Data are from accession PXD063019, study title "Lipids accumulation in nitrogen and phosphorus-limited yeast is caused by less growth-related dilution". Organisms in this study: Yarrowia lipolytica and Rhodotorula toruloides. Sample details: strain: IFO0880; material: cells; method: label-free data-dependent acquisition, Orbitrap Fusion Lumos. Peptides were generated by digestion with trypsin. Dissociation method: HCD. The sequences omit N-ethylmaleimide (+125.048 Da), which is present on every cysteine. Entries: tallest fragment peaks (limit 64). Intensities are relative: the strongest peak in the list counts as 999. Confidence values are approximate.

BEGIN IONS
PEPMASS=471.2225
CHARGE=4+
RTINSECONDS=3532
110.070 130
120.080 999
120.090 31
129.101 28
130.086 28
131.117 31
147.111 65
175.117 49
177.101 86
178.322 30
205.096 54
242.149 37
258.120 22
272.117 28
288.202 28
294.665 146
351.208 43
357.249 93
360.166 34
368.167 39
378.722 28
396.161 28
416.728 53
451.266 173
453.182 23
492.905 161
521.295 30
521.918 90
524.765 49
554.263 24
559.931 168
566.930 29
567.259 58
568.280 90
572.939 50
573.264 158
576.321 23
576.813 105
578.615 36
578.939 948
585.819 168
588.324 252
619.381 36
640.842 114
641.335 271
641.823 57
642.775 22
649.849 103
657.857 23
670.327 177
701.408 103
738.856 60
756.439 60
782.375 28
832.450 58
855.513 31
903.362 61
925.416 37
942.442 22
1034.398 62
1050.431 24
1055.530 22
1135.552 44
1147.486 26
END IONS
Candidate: FGNSHGFSSEMLHYLR [secure, 99%]
Mass error: -1.0 ppm
Intensity explained: 67%
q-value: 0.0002
Ion assignments: 175.117 y1; 288.202 y2; 451.266 y3; 588.324 y4; 294.665 y4^2; 701.408 y5; 351.208 y5^2; 832.450 y6; 416.728 y6^2; 524.765 y8^2; 1135.552 y9; 568.280 y9^2; 670.327 y11^2; 738.856 y12^2; 492.905 y12^3; 782.375 y13^2; 521.918 y13^3; 559.931 y14^3; 578.939 y15^3; 205.096 b2; 272.117 b5^2; 1050.431 b10; 903.362 b9-H2O; 177.101 a2; 396.161 internal GNSH; 110.070 Imm-H; 120.080 Imm-F
Another precursor seems to contribute: IQEWVHYVPIK (3+, m/z 471.26): 147.111 y1; 242.149 b2; 357.249 y3; 619.381 y5; 756.439 y6; 855.513 y7; 1055.530 b8